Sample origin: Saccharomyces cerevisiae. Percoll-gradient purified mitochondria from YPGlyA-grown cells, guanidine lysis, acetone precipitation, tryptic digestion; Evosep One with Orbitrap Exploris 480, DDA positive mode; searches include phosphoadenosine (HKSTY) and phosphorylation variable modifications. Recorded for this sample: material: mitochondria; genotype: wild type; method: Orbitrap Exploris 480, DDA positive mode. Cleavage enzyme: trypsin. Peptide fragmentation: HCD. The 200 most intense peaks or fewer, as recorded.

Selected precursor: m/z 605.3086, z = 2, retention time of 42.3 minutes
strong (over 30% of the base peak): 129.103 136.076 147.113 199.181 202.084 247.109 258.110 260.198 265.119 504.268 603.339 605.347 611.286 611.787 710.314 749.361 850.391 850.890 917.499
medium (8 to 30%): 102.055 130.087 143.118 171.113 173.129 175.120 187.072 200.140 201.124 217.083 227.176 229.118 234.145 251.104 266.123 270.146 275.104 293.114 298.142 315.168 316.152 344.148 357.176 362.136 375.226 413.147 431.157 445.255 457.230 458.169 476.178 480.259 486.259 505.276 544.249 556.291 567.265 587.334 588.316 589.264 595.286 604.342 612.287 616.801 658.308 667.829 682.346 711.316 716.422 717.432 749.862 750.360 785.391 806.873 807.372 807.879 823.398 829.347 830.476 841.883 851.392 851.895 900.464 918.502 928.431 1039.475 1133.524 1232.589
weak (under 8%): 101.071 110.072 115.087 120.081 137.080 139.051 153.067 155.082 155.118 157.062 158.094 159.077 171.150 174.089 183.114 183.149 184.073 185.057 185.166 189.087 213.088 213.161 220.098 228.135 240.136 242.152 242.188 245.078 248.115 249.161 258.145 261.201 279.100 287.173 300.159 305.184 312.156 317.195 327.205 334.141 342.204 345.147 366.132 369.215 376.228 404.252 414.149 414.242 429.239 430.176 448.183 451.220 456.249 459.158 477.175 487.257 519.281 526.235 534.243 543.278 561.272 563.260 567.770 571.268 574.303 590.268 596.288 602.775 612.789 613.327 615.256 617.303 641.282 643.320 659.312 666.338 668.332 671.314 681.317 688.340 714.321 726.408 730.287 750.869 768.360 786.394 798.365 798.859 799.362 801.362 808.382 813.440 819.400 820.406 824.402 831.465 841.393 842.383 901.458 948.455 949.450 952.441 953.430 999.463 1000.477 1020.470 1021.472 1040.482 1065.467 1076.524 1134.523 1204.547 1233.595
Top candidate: EYSNIVEDIK [very strong]
Elemental formula: C53H84N12O20
Matched intensity: 34%
Backbone bonds with an ion: 7 of 9
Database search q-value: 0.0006
Source protein: Iron-sulfur cluster biogenesis chaperone, mitochondrial (SSQ1, Q05931)
Position in protein: 598-607
Organism: Saccharomyces cerevisiae
Residues whose order the peaks leave open: E1-Y2, S3-N4
Identified fragments: 147.113: y1, 260.198: y2, 375.226: y3, 504.268: y4, 603.339: y5, 716.422: y6, 917.499: y8, 293.114: b2, 129.103: y1-18, 130.087: y1-17, 242.188: y2-18, 486.259: y4-18, 813.440: y7-17, 900.464: y8-17, 275.104: b2-18, 362.136: b3-18, 476.178: b4-18, 589.264: b5-18, 688.340: b6-18, 102.055: a1, 265.119: a2, 315.168: int(SNI), 327.205: int(NIV), 342.204: int(IVE), 344.148: int(VED), 456.249: int(NIVE), 457.230: int(IVED), 136.076: immonium Y, 137.080: immonium Y iso1, 261.201: y2 iso1, 266.123: a2 iso1, 376.228: y3 iso1, 505.276: y4 iso1, 590.268: b5-18 iso1, 604.342: y5 iso1, 717.432: y6 iso1, 918.502: y8 iso1